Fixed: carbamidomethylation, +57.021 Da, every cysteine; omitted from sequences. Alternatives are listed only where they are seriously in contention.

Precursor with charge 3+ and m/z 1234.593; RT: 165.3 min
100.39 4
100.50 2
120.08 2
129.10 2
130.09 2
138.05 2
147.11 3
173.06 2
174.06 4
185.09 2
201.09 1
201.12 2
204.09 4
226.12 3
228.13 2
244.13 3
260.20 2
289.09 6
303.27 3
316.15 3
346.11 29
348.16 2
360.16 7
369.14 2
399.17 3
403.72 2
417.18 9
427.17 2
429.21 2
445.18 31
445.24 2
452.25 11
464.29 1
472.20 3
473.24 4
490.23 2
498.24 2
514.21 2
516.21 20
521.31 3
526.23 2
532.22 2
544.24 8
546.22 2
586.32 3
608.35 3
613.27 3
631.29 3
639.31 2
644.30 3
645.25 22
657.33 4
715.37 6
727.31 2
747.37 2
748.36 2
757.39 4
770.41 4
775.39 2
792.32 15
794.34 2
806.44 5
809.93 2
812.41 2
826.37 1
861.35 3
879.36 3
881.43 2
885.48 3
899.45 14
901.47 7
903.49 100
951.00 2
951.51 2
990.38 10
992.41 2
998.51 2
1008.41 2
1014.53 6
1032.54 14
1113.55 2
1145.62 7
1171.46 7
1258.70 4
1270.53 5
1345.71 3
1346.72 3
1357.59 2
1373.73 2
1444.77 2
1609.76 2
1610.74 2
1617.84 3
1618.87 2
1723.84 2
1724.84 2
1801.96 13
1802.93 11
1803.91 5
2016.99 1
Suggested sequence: [+42.0106]-MDGVAEFSEYVSETVDVPSPFDLLEPPTSGGFLK
Reliability: very high, 99%
Close rivals: nothing close
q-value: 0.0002 | Protein match: Microtubule-associated protein 1A (MAP1A, P78559) | Residues: 1-34 | Taxon: Homo sapiens | Order not shown by the fragments: S12-D16, P18-S19, P20-F21, P27-S29, G31-F32
Fragment annotation: {"147.11": "y1 +K", "260.20": "y2 +L", "464.29": "y4 +GF", "521.31": "y5 +G", "806.44": "y8 +PTS", "403.72": "y8^2", "903.49": "y9 +P", "452.25": "y9^2", "1032.54": "y10 +E", "1145.62": "y11 +L", "1258.70": "y12 +L", "1373.73": "y13 +D", "1617.84": "y15 +PF", "901.47": "y17^2 +PS", "951.00": "y18^2 +V", "174.06": "b1 +[+42.0106]-M", "289.09": "b2 +D", "346.11": "b3 +G", "445.18": "b4 +V", "516.21": "b5 +A", "645.25": "b6 +E", "792.32": "b7 +F", "879.36": "b8 +S", "1008.41": "b9 +E", "1171.46": "b10 +Y", "1270.53": "b11 +V", "129.10": "y1-H2O", "130.09": "y1-NH3", "885.48": "y9-H2O", "1014.53": "y10-H2O", "427.17": "b4-H2O", "861.35": "b8-H2O", "990.38": "b9-H2O", "417.18": "a4", "173.06": "internal-DG", "185.09": "internal-PS", "201.09": "internal-AE", "201.12": "internal-TV", "228.13": "internal-GVA", "316.15": "internal-VSE", "348.16": "internal-AEF", "360.16": "internal-PFD", "429.21": "internal-PSPF", "544.24": "internal-PSPFD", "586.32": "internal-PFDLL", "657.33": "internal-PSPFDL", "715.37": "internal-PFDLLE", "120.08": "imm. F", "951.51": "y18^2 iso1"}

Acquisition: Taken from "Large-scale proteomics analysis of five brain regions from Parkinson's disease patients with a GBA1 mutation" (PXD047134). Source organism: Homo sapiens. Recorded for this sample: material: brain tissue; clinical group: control. The digestion used trypsin. Note that the data were acquired on Q Exactive HF with HCD fragmentation.